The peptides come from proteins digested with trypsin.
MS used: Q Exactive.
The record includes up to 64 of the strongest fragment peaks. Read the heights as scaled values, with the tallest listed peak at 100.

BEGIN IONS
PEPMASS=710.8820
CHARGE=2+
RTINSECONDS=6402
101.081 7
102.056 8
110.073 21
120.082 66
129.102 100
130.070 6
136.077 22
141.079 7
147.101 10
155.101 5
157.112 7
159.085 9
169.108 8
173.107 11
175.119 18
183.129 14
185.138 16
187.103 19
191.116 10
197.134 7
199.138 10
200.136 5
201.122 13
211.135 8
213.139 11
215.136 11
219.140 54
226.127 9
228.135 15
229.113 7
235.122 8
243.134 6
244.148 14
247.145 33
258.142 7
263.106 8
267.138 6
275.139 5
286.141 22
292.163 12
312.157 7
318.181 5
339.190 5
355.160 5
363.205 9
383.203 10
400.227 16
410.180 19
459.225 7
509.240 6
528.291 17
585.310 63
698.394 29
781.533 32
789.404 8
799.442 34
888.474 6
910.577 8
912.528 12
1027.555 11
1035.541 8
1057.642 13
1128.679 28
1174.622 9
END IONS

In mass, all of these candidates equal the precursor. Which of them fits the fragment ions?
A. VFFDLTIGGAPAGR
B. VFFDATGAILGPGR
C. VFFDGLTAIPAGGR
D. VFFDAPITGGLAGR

A
The number of matched b and y ions is 11 for A, 7 for B, 6 for C and 6 for D.

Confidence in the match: 99%
Peaks accounted for: 175.119 y1, 400.227 y4, 528.291 y6, 585.310 y7, 698.394 y8, 799.442 y9, 912.528 y10, 1027.555 y11, 1174.622 y12, 247.145 b2, 509.240 b4, 383.203 y4-NH3, 228.135 internal-IGG, 120.082 immonium F